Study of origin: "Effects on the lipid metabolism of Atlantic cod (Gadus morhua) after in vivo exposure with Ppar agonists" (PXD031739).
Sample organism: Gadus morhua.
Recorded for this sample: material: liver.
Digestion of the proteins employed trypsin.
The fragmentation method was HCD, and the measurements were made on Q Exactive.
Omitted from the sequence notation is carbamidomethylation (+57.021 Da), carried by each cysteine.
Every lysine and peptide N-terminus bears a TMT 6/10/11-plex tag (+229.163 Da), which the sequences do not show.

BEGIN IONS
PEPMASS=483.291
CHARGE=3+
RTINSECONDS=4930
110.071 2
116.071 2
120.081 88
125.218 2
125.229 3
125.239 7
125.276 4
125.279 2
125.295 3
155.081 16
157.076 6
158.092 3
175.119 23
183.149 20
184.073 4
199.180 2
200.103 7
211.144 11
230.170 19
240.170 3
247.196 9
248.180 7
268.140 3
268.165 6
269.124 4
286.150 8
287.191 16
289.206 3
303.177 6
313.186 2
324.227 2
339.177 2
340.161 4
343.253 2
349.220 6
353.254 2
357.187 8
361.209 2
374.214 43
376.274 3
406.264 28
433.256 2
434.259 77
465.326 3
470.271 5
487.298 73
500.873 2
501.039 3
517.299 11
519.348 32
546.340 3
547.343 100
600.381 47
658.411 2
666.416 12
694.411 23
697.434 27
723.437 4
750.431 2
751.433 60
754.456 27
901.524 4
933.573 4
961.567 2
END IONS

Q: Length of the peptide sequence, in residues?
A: The peptide has 11 residues.

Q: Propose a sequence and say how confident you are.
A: GFLFGPLLAQR 99%

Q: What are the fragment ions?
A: 547.34 b3, 120.08 imm. F, 434.26 b2, 487.30 y4, 751.43 b5, 600.38 y5, 374.21 y3, 519.35 a3, 406.26 a2, 754.46 y7, 697.43 y6, 694.41 b4, 175.12 y1, 183.15 internal PL-CO, 230.17 cleaved tag, 287.19 b1, 155.08 internal GP, 666.42 a4, 211.14 internal PL, 357.19 y3-NH3, 286.15 y2-NH3, 200.10 internal AQ, 303.18 y2, 268.17 internal GPL, 349.22 y6 2+, 470.27 y4-NH3, 901.52 y8, 933.57 a7, 723.44 a5, 158.09 y1-NH3, 961.57 b7, 324.23 internal PLL, 313.19 internal LAQ

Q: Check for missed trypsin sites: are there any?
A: Count: 0.

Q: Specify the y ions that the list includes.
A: y1, y2, y3, y4, y5, y6, y7 and y8.